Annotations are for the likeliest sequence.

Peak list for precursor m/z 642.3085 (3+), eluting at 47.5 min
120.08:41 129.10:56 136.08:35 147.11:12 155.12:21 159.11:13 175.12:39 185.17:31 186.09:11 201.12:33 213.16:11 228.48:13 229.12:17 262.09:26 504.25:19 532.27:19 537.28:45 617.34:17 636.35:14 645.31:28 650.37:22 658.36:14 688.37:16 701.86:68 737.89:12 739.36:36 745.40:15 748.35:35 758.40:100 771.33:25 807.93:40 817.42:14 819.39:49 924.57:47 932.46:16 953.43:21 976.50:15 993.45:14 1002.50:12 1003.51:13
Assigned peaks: {"819.39": "y7", "120.08": "immonium F", "175.12": "y1", "748.35": "y6", "201.12": "a2", "532.27": "y4", "229.12": "b2", "932.46": "y8", "993.45": "b9"}
Top candidate: VESGDKETFIASEVEER (prob. 90%)
Formula: C81H129N21O33; Calculated monoisotopic mass: 1923.9062 Da; Share of listed intensity explained: 24%; Protein match: Lysine-specific demethylase 6B (KDM6B, O15054); Protein positions: 1110-1126; Organism: Homo sapiens; Precursor neutral mass: 1923.904 Da

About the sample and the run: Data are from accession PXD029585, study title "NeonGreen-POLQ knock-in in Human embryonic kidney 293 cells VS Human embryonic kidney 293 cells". Organism of origin: Homo sapiens. The sample: strain: HEK-293T; material: nuclear extract; extract: mNeonGreen-Trap immunoprecipitation. Proteins were subjected to digestion with trypsin. Note that the data were acquired on Orbitrap Exploris 480 with HCD fragmentation.